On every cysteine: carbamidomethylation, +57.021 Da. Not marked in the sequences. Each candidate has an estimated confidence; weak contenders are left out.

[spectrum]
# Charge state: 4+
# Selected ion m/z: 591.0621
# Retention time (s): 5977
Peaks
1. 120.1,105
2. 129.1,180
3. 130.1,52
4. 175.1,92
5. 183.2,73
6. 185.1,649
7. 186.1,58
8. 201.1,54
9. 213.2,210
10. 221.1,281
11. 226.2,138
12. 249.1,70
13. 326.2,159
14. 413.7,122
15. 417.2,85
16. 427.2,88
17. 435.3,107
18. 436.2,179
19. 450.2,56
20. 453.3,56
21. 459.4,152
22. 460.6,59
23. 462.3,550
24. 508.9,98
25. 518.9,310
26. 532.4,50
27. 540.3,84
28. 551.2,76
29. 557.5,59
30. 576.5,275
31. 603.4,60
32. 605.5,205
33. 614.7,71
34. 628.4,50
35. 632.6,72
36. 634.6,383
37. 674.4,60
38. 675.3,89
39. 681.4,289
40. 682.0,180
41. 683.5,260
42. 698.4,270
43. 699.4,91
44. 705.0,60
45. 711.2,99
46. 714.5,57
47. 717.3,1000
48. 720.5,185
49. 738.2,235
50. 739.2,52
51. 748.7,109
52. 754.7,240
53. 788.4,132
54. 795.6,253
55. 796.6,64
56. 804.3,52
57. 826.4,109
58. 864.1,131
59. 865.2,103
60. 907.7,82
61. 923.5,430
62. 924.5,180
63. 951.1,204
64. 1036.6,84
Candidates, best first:
1. VLTFSSHDLPIDLPKFDNFR, probability 0.99
Chemical formula: C110H165N27O31; Calculated mass: 2360.2165 Da; Precursor mass error: +1.2 ppm; Matched intensity: 62%; Backbone bonds with an ion: 14 of 19; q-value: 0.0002; Order taken from the database: V1-L2, L9-D12, N18-F19
What each peak is:
120.1: F immonium
175.1: y1
185.1: a2
213.2: b2
436.2: y3
462.3: y7++
518.9: y8++
540.3: b10-H2O++
551.2: y4
576.5: y9++ or y14+++
634.6: y16+++
681.4: y11++ or y5-NH3
683.5: y17+++
698.4: y5
699.4: y5 isotope
717.3: y18+++
738.2: y12++
795.6: y13++
826.4: y6
864.1: y14++
907.7: y15++
923.5: y7
924.5: y7 isotope
951.1: y16++
1036.6: y8

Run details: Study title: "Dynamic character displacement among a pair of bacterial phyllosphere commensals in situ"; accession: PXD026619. Organisms in this study: Rhizobium sp. Leaf68 and Sphingomonas sp. Leaf257. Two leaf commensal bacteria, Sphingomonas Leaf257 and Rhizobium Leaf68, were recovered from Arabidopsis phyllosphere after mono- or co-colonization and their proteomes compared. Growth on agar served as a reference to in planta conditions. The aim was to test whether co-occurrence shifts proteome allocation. Enzymatic digestion was performed using trypsin. Data were collected with HCD fragmentation on Orbitrap Fusion. Fragment tolerance: 0.5 m/z.